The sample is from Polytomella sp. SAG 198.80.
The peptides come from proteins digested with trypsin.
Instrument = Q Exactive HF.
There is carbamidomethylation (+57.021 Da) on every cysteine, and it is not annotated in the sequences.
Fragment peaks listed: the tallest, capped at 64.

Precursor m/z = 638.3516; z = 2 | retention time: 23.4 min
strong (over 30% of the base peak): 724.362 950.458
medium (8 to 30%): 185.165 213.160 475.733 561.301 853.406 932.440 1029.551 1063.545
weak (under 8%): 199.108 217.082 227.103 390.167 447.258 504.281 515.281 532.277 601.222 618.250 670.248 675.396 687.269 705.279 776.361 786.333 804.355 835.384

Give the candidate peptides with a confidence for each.
- VLLPEYGGNSVK, probability 99%

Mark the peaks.
447.258 is y4, 504.281 is y5, 561.301 is y6, 724.362 is y7, 853.406 is y8, 950.458 is y9, 475.733 is y9++, 1063.545 is y10, 532.277 is y10++, 213.160 is b2, 932.440 is y9-H2O, 185.165 is a2, 199.108 is internal PE-CO, 227.103 is internal PE, 390.167 is internal PEY, 618.250 is internal PEYGGN

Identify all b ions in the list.
b2.

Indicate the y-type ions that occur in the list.
y4, y5, y6, y7, y8, y9 and y10.

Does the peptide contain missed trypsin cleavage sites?
Zero.